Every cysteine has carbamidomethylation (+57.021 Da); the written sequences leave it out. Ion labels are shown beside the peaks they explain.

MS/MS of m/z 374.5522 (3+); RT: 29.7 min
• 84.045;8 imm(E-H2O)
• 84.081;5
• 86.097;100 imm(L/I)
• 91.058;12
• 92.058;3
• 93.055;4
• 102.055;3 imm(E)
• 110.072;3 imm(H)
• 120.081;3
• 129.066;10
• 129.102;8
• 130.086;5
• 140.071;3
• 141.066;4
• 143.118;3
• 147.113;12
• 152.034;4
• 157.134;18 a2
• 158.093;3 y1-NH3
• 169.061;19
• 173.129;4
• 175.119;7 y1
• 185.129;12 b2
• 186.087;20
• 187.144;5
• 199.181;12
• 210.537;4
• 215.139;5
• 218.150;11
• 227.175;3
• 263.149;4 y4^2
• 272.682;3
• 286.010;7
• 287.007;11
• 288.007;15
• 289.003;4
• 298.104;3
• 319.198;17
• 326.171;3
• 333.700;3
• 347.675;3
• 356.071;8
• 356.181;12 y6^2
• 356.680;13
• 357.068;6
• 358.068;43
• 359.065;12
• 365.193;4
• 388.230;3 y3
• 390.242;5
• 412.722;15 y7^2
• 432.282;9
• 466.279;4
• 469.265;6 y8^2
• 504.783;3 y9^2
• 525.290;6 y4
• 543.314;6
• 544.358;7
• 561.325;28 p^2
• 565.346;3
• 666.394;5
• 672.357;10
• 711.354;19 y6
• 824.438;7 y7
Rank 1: LALLGEHNVR
ID confidence: 99%
Also possible: none close
Modified residues: none
Theoretical neutral mass: 1120.6353 Da
Precursor mass error: -0.5 ppm
Share of listed intensity explained: 42%
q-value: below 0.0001
Protein match: UDP-N-acetylmuramoyl-tripeptide--D-alanyl-D-alanine ligase (murF, Q0K6M0)
Precursor neutral mass: 1120.635 Da

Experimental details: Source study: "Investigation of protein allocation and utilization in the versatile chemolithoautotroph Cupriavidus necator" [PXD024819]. Derived from Cupriavidus necator H16. Enzyme used for proteolysis: trypsin. Measured on Q Exactive HF (HCD).